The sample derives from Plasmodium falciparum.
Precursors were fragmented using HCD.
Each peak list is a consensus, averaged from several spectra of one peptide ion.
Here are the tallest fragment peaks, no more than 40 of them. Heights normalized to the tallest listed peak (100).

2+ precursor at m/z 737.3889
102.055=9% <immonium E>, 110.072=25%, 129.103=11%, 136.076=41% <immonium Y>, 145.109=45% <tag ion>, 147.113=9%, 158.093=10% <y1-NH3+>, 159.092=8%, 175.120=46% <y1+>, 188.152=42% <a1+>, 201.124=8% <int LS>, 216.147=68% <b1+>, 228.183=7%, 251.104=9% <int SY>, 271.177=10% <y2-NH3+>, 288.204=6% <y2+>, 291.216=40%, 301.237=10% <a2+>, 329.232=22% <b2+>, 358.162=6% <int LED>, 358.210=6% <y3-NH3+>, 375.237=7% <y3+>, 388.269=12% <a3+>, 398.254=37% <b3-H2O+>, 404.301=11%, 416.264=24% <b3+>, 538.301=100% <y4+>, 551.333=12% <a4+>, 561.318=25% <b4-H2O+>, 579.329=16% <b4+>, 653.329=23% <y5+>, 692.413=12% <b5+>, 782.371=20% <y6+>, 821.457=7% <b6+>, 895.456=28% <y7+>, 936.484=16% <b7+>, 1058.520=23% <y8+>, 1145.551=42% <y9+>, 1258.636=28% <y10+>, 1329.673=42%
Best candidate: [iTRAQ4plex]-ALSYLEDYSLR, probability 99%
Chemical formula: C64[13C]3H104N15[15N]O21 | Calculated mass: 1472.7633 Da | Share of listed intensity explained: 83% | Bond coverage: 10 of 10 | Protein: Merozoite surface protein 1 (MSP1, Q8I0U8) | Location: 567-577 | Protein's organism: Plasmodium falciparum